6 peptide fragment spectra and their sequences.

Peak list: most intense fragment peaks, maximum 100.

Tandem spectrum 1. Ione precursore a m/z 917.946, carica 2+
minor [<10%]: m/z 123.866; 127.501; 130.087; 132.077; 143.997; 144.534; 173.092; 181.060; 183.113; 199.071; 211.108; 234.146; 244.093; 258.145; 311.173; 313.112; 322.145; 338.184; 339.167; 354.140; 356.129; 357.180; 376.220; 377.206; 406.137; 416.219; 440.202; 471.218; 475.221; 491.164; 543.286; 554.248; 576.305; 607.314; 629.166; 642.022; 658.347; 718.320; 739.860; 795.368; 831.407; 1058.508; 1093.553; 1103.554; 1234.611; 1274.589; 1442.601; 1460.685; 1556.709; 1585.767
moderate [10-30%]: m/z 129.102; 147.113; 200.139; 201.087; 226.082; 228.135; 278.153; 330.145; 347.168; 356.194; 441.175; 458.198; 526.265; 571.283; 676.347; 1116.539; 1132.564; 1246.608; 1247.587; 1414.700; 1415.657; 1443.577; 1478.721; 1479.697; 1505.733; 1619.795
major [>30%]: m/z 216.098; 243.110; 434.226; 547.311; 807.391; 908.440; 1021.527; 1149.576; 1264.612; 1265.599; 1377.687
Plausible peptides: {"SQNQIDQLTMELGTEK": "99%"}
PTMs: none; Theoretical neutral mass: 1833.8778 Da; Matched intensity: 67%; Bond coverage: 13 of 15
Fragment matches: 129.10: y1-H2O; 130.09: y1-NH3; 147.11: y1; 199.07: b2-NH3; 216.10: b2; 243.11: internal QN; 244.09: internal DQ; 258.15: y2-H2O; 313.11: b3-NH3; 330.15: b3; 356.19: internal NQI; 377.21: y3; 416.22: y4-H2O; 434.23: y4; 441.18: b4-NH3; 458.20: b4; 471.22: internal NQID; 475.22: internal LTME; 543.29: a5; 547.31: y5; 554.25: b5-NH3; 571.28: b5; 658.35: y6-H2O; 676.35: y6; 807.39: y7; 908.44: y8; 1021.53: y9; 1132.56: y10-NH3; 1149.58: y10; 1246.61: y11-H2O; 1247.59: y11-NH3; 1264.61: y11; 1377.69: y12; 1505.73: y13; 1619.80: y14

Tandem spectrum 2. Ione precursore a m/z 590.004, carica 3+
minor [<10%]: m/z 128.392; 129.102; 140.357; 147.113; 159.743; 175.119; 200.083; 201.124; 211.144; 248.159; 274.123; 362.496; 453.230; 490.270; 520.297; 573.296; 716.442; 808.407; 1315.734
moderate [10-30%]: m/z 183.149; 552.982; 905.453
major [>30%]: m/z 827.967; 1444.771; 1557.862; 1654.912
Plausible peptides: {"IPIEAKREDLLDVTR": "99%"}
PTMs: none; Theoretical neutral mass: 1766.9890 Da; Matched intensity: 79%; Bond coverage: 5 of 14
Fragment matches: 175.12: y1; 183.15: a2; 201.12: internal VT; 211.14: b2; 827.97: y14²⁺; 1315.73: y11; 1444.77: y12; 1557.86: y13; 1654.91: y14

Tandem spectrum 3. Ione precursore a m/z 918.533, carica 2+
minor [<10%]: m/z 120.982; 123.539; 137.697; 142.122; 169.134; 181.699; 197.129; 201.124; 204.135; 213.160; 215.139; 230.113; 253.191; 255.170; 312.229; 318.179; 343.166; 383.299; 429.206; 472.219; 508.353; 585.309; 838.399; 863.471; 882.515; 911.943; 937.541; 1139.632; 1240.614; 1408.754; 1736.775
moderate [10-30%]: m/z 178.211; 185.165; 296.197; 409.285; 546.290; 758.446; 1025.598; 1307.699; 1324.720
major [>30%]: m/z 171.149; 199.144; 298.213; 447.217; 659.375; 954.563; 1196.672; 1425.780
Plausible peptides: {"VVVITQGNAPVVLVENGK": "99%"}
PTMs: none; Theoretical neutral mass: 1835.0516 Da; Matched intensity: 89%; Bond coverage: 14 of 17
Fragment matches: 169.13: internal PV-CO; 171.15: a2; 185.17: internal VI-CO; 197.13: internal PV; 199.14: b2; 204.14: y2; 213.16: internal VI; 215.14: internal IT; 230.11: internal TQ; 296.20: internal PVV; 298.21: b3; 312.23: internal VVI; 318.18: y3; 409.29: internal PVVL; 429.21: y4-H2O; 447.22: y4; 508.35: internal PVVLV; 546.29: y5; 659.38: y6; 758.45: y7; 882.52: b9; 937.54: y9-NH3; 954.56: y9; 1025.60: y10; 1139.63: y11; 1196.67: y12; 1307.70: y13-NH3; 1324.72: y13; 1408.75: y14-NH3; 1425.78: y14

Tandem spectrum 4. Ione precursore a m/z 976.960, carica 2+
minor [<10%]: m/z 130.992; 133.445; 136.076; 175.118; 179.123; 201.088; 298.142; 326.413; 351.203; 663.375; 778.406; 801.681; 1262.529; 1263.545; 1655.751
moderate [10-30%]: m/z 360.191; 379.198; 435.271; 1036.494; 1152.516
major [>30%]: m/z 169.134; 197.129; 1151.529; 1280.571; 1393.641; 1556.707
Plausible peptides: {"EAPVYIEDEEDLDLFR": "99%"}
PTMs: none; Theoretical neutral mass: 1951.9051 Da; Matched intensity: 91%; Bond coverage: 11 of 15
Fragment matches: 136.08: Imm-Y; 169.13: internal PV-CO; 175.12: y1; 197.13: internal PV; 201.09: b2; 298.14: b3; 360.19: internal PVY; 379.20: b4-H2O; 435.27: y3; 663.38: y5; 778.41: y6; 1036.49: y8; 1151.53: y9; 1262.53: y10-H2O; 1263.55: y10-NH3; 1280.57: y10; 1393.64: y11; 1556.71: y12; 1655.75: y13

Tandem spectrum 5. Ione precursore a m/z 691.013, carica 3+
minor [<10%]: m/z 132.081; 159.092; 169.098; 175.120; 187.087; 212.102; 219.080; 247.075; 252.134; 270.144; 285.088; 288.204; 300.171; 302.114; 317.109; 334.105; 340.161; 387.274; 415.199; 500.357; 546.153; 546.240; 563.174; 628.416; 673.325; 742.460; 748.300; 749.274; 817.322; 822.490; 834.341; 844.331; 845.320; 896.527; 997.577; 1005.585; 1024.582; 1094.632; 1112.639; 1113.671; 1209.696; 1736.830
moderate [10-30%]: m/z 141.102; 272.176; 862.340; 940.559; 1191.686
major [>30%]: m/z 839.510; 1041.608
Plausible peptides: {"IWDMSDNPATTPNQLVLR": "99%"}
PTMs: none; Theoretical neutral mass: 2070.0204 Da; Matched intensity: 92%; Bond coverage: 15 of 17
Fragment matches: 141.10: internal PA-CO; 159.09: Imm-W; 169.10: internal PA; 175.12: y1; 212.10: internal NP; 219.08: internal MS; 247.08: internal DM; 252.13: internal PAT-H2O; 270.14: internal PAT; 272.18: a2; 288.20: y2; 300.17: b2; 302.11: internal WD; 317.11: internal SDN; 334.11: internal DMS; 340.16: internal PNQ; 387.27: y3; 415.20: b3; 500.36: y4; 546.24: b4; 628.42: y5; 742.46: y6; 748.30: b6; 822.49: y7-NH3; 834.34: a7; 839.51: y7; 844.33: b7-H2O; 845.32: b7-NH3; 862.34: b7; 940.56: y8; 1024.58: y9-NH3; 1041.61: y9; 1094.63: y10-H2O; 1112.64: y10; 1191.69: y11-H2O; 1209.70: y11

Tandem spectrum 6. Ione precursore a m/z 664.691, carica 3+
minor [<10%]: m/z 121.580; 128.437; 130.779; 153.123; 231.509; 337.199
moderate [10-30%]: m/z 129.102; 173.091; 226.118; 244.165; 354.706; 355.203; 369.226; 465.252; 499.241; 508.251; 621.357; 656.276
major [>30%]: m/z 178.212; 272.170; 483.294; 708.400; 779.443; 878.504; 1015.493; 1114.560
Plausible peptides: {"TSMNKPTPSAVVAPQPAAPK": "90%"}
PTMs: none; Theoretical neutral mass: 1991.0510 Da; Matched intensity: 67%; Bond coverage: 6 of 19
Fragment matches: 129.10: y1-H2O; 226.12: internal PQ; 244.17: y2; 354.71: y7²⁺; 483.29: y5; 499.24: b10-H2O²⁺; 508.25: b10²⁺; 708.40: y7; 779.44: y8; 878.50: y9; 1015.49: b10; 1114.56: b11

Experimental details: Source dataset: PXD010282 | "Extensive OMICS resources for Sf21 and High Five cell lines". Organisms in this study: Spodoptera frugiperda and Trichoplusia ni. The digesting enzyme was trypsin. Fragment m/z values are singly charged equivalents where a charge could be assigned, and as recorded otherwise.